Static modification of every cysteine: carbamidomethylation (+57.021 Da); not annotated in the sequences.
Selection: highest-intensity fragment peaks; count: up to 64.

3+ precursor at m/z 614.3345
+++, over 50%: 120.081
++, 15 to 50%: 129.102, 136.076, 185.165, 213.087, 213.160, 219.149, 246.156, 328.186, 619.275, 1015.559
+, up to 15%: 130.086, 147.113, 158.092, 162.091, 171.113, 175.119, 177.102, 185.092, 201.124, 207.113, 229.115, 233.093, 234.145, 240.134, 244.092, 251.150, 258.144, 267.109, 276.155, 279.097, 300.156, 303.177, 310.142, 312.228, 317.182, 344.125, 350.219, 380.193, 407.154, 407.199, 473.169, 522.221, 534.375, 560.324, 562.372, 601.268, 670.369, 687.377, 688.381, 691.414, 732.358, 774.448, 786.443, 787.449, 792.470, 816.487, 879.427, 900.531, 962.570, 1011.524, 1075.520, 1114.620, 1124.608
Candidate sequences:
1. VLVLHETLGFLPDMEK (99%)
PTMs: none
Precursor error: +0.7 ppm
Matched intensity: 61%
Source protein: Aminotransferase, DegT/DnrJ/EryC1/StrS family (TDE_1590, Q73MB9)
Position in protein: 122-137
Organism: Treponema denticola
Neutral mass: 1839.982 Da
Residues whose order the peaks leave open: V1-L2, L4-H5, L8-G9
Peak annotations:
immonium F	120.081
y1-H2O	129.102
y1-NH3	130.086
y1	147.113
internal-LG	171.113
internal-PD-CO	185.092
a2	185.165
internal-PD	213.087
b2	213.160
internal-LH	251.150
y2-H2O	258.144
internal-HE	267.109
y2	276.155
y5(2+)	310.142
b3	312.228
internal-PDM	344.125
internal-VLH	350.219
internal-LHE	380.193
y3	407.199
internal-PDME	473.169
y4	522.221
a5	534.375
b5	562.372
y5-H2O	601.268
y5	619.275
b6	691.414
y6	732.358
b7-H2O	774.448
b7	792.470
y7	879.427
b9	962.570

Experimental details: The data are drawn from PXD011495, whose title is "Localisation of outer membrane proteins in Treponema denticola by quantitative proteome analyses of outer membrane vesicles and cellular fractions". The sample was taken from Treponema denticola ATCC 35405. The peptides come from proteins digested with trypsin. The instrument used was Q Exactive.